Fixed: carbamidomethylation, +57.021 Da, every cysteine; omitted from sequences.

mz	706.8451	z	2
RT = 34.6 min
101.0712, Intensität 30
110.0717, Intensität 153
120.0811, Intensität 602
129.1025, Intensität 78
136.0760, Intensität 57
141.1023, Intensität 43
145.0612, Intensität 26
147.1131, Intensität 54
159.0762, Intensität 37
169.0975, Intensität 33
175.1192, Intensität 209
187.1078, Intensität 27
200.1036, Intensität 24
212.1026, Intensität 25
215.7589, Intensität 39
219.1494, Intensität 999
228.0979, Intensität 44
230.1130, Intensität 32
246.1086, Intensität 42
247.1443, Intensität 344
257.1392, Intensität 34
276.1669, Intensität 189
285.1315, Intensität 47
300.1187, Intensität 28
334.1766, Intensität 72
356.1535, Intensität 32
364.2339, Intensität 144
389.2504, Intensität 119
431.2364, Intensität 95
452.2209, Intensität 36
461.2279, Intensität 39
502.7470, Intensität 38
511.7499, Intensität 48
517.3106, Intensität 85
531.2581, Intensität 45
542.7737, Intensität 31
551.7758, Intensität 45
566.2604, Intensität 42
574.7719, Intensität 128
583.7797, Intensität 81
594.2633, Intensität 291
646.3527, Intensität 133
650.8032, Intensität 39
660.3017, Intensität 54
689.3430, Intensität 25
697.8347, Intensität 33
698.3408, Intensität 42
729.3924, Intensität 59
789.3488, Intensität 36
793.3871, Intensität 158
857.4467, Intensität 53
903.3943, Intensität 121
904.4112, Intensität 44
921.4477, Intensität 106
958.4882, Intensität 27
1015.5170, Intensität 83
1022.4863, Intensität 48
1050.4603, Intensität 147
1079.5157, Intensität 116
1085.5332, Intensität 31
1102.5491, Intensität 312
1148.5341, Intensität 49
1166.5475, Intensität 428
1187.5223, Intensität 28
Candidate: FVSGTQM[Oxidation]EQITR
Estimated probability: 99%
Mods: oxidation on M7
Formula: C59H97N17O21S
Matched intensity: 74%
Backbone bonds with an ion: 10 of 11
Observed mass: 1411.676 Da
Peak assignments: 175.1192 -> y1, 276.1669 -> y2, 389.2504 -> y3, 517.3106 -> y4, 646.3527 -> y5, 793.3871 -> y6, 921.4477 -> y7, 461.2279 -> y7++, 1022.4863 -> y8, 511.7499 -> y8++, 1079.5157 -> y9, 1166.5475 -> y10, 583.7797 -> y10++, 247.1443 -> b2, 334.1766 -> b3, 729.3924 -> y6-CH4SO, 857.4467 -> y7-CH4SO, 452.2209 -> y7-H2O++, 502.7470 -> y8-H2O++, 1015.5170 -> y9-CH4SO, 531.2581 -> y9-H2O++, 1102.5491 -> y10-CH4SO, 1148.5341 -> y10-H2O, 551.7758 -> y10-CH4SO++, 574.7719 -> y10-H2O++, 219.1494 -> a2, 697.8347 -> parent-H2O++, 145.0612 -> int. SG, 159.0762 -> int. GT, 169.0975 -> int. VS-H2O, 187.1078 -> int. VS, 212.1026 -> int. TQ-H2O, 228.0979 -> int. SGT-H2O, 230.1130 -> int. TQ, 246.1086 -> int. SGT, 101.0712 -> imm. Q, 120.0811 -> imm. F, 698.3408 -> parent-H2O++ M+1
Probable co-eluting peptide: LLHFNEGGDAGQR/2 at m/z 707.35, with 364.2339 -> b3, 431.2364 -> y4, 789.3488 -> y8, 903.3943 -> y9, 1050.4603 -> y10, 1187.5223 -> y11

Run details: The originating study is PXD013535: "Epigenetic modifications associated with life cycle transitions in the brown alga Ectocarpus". Sample from Ectocarpus siliculosus. Sample details: strain: Ec32; material: histones from isolated nuclei; extract: acid-extracted histones, SDS-PAGE gel band, protease digest. Protease for the digest: trypsin. Setup: Q Exactive HF-X, HCD.